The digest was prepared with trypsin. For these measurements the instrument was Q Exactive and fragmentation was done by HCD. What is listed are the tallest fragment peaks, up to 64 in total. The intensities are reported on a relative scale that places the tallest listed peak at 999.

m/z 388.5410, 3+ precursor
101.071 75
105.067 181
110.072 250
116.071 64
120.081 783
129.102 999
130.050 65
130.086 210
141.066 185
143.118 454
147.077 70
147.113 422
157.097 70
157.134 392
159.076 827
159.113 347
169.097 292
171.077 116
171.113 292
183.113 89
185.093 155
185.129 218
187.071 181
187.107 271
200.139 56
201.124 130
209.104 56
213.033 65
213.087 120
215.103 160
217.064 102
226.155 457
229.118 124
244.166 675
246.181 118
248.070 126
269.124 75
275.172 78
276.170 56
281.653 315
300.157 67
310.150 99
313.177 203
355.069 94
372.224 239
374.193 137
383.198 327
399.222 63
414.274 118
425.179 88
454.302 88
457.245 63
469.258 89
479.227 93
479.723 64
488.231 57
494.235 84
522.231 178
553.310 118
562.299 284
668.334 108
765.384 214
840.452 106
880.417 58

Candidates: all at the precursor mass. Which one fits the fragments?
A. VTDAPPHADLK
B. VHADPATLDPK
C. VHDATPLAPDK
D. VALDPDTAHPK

Answer: D

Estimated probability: 0.99
Peaks accounted for: 110.072 H immonium, 129.102 y1-18, 130.086 y1-17, 143.118 a2, 147.113 y1, 171.113 b2, 226.155 y2-18, 244.166 y2, 300.157 ALD internal, 310.150 TAH internal, 374.193 y7-18^2, 383.198 y7^2, 399.222 b4, 425.179 DTAH internal, 522.231 PDTAH internal, 553.310 y5, 668.334 y6, 765.384 y7, 880.417 y8